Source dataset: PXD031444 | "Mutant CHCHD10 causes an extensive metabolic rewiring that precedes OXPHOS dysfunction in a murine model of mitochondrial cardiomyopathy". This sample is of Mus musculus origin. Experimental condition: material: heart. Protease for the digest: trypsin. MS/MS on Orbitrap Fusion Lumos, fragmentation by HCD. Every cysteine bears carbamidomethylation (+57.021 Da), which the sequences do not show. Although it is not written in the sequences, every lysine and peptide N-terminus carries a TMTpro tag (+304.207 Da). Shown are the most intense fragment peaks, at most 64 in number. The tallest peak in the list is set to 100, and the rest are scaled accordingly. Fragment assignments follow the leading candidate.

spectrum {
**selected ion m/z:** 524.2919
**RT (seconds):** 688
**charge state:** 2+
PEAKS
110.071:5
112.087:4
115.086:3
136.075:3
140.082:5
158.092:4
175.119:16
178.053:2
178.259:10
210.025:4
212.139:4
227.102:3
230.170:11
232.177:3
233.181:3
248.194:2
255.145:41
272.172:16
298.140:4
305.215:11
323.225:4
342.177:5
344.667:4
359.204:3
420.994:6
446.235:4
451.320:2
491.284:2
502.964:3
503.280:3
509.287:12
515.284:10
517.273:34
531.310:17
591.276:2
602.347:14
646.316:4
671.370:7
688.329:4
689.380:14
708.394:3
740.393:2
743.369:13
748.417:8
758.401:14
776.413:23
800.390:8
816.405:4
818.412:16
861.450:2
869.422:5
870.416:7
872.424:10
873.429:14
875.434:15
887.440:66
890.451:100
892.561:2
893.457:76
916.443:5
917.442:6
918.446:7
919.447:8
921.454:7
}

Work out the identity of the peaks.
112.087 is immonium R-NH3, 158.092 is y1-NH3, 175.119 is y1, 255.145 is y2-NH3, 272.172 is y2, 305.215 is intact tag, 342.177 is y3-NH3, 359.204 is y3, 446.235 is y4, 515.284 is prec-H2O^2, 517.273 is y5, 531.310 is b2, 602.347 is b3, 646.316 is y6, 671.370 is b4-H2O, 689.380 is b4, 748.417 is a5, 758.401 is b5-H2O, 776.413 is b5

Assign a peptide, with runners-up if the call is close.
1. PEASSPR - very high

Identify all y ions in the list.
y1, y2, y3, y4, y5 and y6.

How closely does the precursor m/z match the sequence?
Referenced to the computed m/z of 524.2913, the error is +1.1 ppm.

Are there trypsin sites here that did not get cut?
None.